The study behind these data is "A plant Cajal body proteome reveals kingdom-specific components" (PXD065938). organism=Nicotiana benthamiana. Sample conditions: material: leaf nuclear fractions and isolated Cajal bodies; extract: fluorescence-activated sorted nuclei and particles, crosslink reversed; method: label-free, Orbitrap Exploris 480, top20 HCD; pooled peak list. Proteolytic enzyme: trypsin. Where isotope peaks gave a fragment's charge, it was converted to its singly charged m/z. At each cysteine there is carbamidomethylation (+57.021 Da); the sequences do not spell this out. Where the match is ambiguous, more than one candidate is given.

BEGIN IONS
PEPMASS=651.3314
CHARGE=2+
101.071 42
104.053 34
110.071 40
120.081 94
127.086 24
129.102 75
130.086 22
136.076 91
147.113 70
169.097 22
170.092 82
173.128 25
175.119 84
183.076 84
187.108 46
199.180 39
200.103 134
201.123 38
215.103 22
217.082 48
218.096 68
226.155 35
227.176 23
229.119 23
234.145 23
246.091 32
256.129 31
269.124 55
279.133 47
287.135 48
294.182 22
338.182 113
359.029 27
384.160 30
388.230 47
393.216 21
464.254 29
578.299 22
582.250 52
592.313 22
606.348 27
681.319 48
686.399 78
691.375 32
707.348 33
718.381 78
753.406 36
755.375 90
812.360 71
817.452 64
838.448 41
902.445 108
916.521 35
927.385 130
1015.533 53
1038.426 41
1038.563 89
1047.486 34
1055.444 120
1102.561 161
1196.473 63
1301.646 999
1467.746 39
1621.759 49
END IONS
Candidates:
#1 AQSLFYQAM(+15.99)VK	high
Modified residues: oxidation on M9
Chemical formula: C59H92N14O17S
Calculated mass: 1300.6486 Da
Mass error: -0.2 ppm
Measured neutral mass: 1300.648 Da
Order not fixed by the main ion series: A1-Q2, M9-V10
Peak labels:
* 101.071 = imm(Q)
* 104.053 = imm(M)
* 120.081 = imm(F)
* 129.102 = y1-H2O
* 130.086 = y1-NH3
* 136.076 = imm(Y)
* 147.113 = y1
* 183.076 = b2-NH3
* 200.103 = b2
* 269.124 = b3-H2O
* 287.135 = b3
* 393.216 = y3
* 464.254 = y4
* 592.313 = y5
* 691.375 = y6-CH4SO
* 755.375 = y6
* 838.448 = y7-CH4SO
* 902.445 = y7
* 1015.533 = y8
* 1038.563 = y9-CH4SO
* 1102.561 = y9